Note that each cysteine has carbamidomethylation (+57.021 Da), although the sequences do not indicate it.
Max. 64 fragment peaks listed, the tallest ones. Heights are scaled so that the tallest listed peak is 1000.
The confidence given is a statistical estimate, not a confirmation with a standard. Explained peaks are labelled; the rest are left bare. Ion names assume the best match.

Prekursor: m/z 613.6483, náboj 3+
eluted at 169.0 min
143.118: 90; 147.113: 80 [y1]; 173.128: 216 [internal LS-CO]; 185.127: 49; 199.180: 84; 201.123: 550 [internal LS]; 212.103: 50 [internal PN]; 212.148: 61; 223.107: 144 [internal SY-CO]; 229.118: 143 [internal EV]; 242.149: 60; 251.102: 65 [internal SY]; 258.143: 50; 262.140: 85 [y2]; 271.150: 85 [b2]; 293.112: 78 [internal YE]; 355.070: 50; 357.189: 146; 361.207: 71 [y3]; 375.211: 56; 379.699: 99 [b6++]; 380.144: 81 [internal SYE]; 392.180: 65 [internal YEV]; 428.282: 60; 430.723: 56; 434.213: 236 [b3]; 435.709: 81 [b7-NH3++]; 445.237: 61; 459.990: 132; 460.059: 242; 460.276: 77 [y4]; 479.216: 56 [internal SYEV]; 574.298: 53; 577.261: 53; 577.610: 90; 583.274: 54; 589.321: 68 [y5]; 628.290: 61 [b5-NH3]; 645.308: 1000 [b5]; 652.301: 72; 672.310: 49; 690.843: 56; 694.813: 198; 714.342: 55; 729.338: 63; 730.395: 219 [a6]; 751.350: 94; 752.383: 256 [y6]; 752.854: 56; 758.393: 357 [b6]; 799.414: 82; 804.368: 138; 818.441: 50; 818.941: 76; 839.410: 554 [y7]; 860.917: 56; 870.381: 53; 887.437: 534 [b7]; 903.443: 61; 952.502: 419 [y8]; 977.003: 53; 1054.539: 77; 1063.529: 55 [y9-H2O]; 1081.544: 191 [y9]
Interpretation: NRYPNIELSYEVVDK
Conf.: 99%
Calculated monoisotopic mass: 1837.9210 Da | Matched intensity: 69% | Source protein: U5 small nuclear ribonucleoprotein 200 kDa helicase (SNRNP200, O75643) | Location: 2012-2026 | Species: Homo sapiens | Neutral mass: 1837.923 Da | Order not fixed by the main ion series: N1-R2, P4-N5

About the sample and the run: Organism: Homo sapiens. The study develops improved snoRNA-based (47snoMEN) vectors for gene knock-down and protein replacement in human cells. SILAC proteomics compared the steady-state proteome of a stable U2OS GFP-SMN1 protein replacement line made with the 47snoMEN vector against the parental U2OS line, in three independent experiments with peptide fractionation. Sample conditions: strain: U2OS; material: whole cell lysate; method: SILAC (light vs heavy arginine), Q Exactive Top10 DDA. The data were collected using HCD fragmentation.